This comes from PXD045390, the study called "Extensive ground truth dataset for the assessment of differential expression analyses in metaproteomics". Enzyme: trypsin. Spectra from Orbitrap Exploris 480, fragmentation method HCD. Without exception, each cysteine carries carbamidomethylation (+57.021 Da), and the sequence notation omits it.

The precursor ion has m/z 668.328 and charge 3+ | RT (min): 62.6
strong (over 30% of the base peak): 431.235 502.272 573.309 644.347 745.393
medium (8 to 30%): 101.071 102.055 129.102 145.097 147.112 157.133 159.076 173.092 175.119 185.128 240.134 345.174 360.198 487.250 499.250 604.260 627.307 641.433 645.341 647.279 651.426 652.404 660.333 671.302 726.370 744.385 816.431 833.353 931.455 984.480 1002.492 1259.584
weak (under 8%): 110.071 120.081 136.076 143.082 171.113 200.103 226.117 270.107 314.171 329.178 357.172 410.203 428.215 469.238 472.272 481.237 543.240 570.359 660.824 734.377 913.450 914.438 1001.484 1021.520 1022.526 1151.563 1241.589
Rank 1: GTVSTAQVEQADATAAAANAR 99%
Calculated monoisotopic mass: 2001.9716 Da
Bonds covered: 13 of 20
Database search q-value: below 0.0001
Measured neutral mass: 2001.962 Da
Fragment matches: 175.119: y1+, 360.198: y3+, 431.235: y4+, 502.272: y5+, 573.309: y6+, 644.347: y7+, 745.393: y8+, 816.431: y9+, 931.455: y10+, 1002.492: y11+, 1259.584: y13+, 159.076: b2+, 345.174: b4+, 744.385: b8+, 1001.484: b10+, 913.450: y10-H2O+, 914.438: y10-NH3+, 240.134: b3-H2O+, 428.215: b5-H2O+, 499.250: b6-H2O+, 627.307: b7-H2O+, 726.370: b8-H2O+, 143.082: internal AA, 145.097: internal TA-CO, 173.092: internal TA, 200.103: internal AQ, 101.071: Imm-Q, 102.055: Imm-E